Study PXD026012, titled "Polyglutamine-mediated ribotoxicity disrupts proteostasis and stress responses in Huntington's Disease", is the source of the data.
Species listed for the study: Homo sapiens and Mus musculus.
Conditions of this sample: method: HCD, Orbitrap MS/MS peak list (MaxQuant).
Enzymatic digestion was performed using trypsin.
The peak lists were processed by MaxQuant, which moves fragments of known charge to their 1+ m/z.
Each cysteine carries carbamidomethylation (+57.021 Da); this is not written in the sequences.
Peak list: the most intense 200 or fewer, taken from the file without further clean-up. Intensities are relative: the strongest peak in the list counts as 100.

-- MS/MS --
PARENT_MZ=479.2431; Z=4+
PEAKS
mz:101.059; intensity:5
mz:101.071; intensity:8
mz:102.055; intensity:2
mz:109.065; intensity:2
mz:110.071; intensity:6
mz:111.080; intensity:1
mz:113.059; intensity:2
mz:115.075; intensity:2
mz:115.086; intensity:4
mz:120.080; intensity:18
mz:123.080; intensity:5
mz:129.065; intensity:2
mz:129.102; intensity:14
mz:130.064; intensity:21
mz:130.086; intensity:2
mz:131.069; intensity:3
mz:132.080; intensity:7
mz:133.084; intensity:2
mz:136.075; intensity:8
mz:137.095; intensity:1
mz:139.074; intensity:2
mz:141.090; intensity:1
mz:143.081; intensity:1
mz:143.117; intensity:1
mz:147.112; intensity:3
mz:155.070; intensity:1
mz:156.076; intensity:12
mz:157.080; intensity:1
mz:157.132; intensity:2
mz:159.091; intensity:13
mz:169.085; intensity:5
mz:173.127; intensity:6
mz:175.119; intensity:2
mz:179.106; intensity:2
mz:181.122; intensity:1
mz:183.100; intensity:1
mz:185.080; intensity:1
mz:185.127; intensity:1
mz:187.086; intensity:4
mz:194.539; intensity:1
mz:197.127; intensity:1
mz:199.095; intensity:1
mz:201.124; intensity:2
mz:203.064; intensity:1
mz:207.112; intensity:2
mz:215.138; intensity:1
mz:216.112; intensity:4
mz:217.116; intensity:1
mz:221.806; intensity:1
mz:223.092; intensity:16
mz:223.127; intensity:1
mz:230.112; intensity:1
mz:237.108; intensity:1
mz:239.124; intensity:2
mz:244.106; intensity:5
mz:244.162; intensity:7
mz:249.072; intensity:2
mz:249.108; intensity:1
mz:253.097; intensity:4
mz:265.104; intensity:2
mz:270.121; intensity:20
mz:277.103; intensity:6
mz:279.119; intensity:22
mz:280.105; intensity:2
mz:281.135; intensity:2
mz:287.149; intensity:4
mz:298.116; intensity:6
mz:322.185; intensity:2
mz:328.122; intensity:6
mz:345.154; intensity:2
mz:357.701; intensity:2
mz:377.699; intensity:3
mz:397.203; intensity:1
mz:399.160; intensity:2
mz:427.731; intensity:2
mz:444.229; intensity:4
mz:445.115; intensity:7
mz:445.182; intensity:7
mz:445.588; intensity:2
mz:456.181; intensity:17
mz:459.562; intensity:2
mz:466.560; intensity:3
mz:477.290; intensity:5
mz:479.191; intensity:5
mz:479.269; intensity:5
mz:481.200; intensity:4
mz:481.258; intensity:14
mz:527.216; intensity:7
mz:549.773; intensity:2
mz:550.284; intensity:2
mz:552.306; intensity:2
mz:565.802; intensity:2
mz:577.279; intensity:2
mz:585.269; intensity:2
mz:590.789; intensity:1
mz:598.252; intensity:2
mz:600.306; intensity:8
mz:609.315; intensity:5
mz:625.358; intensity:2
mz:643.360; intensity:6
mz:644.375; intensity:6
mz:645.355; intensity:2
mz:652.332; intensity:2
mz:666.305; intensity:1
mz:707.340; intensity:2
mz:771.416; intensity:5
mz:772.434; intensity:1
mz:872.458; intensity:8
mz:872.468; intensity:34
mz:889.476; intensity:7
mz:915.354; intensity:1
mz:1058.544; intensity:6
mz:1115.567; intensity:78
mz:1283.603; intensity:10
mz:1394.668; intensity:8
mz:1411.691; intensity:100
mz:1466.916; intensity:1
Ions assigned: immonium Q at 101.071, immonium E at 102.055, immonium H at 110.071, immonium F at 120.080, immonium Y at 136.075, y1 at 156.076, y1 isotope at 157.080, a2 at 157.132, b2 at 185.127, b3 at 322.185, y3 at 328.122, y4 at 399.160, y5 at 456.181, y6 at 527.216, b9^2 at 565.802, y16^3 at 577.279, y7 at 598.252, b10-H2O^2 at 600.306, b10^2 at 609.315
Likeliest peptide: ALHKLQEYFSVAAGAGDH
Conf.: 99%
Next best: none
PTMs: none
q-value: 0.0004
Source protein: Inosine triphosphate pyrophosphatase (Itpa, Q9D892)
Neutral mass: 1912.943 Da
Residues whose order the peaks leave open: A1-L2, K4-F9, G16-D17